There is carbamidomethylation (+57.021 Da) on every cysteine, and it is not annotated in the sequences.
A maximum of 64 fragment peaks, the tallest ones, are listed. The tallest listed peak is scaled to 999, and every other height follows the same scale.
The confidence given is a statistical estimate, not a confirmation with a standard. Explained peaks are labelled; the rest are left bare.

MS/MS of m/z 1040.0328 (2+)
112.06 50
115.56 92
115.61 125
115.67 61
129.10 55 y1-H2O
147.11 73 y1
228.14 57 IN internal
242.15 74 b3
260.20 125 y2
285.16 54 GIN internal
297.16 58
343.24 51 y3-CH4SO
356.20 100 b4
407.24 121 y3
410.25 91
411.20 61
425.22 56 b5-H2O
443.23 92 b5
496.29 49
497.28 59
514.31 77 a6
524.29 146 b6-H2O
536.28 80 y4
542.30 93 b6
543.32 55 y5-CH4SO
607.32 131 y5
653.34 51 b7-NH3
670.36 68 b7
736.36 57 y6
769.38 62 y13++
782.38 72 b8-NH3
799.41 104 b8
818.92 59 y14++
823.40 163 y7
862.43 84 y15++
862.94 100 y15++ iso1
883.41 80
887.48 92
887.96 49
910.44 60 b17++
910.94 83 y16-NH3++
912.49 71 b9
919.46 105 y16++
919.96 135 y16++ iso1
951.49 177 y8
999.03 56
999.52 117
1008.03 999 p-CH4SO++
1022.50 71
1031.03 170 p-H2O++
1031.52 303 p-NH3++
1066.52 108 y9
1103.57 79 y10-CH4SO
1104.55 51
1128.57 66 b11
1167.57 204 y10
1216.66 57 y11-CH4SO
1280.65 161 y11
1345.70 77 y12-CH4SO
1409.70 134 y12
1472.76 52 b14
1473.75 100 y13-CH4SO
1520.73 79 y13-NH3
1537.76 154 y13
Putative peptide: AGINSVQELTDKSEAEM[Oxidation]IK (confidence 99%)
Formula: C86H147N23O34S
Error: +14.9 ppm
Explained intensity: 83%
Bonds covered: 16 of 18
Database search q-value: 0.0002

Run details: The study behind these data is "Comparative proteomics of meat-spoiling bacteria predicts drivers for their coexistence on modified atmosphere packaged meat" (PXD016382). Sample conditions: material: bacterial cells; medium: meat simulation medium; time: exponential growth phase. The proteins underwent trypsin digestion. Acquired on Q Exactive HF-X with HCD.